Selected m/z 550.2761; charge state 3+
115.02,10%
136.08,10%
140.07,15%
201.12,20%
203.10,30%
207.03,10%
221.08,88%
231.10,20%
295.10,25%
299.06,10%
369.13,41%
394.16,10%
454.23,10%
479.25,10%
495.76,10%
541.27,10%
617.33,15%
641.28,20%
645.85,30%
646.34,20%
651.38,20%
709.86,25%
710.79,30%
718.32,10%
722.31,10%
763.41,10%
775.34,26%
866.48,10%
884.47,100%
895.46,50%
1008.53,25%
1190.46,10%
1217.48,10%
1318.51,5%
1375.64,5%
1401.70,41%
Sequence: TEQGPQIDETQFKK (fairly high, 90%)
Formula: C71H113N19O26 | Mass error: -2.4 ppm | Explained intensity: 33% | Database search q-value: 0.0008 | Precursor neutral mass: 1647.806 Da | Stretches of unproven order: T1-E2, Q3-G4, P5-Q6, D8-E9, T10-K14
Marked peaks: y7 at 895.46 | y12-17 at 1401.70 | a2 at 203.10 | y12^2+ at 709.86 | y8 at 1008.53 | b2 at 231.10 | b6 at 641.28 | y5 at 651.38 | y10^2+ at 617.33 | y8-18^2+ at 495.76 | y6-17 at 763.41

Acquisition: Organism of origin: Sus scrofa domesticus. Sperm pellets extracted in urea/thiourea/CHAPS buffer, cleaned by 1D SDS-PAGE, in-gel trypsin digestion; nanoLC C18 180 min gradient on TripleTOF 5600, data-dependent acquisition for the spectral library and SWATH for quantification. Cleaved with trypsin. The mass spectrometer was TripleTOF 5600.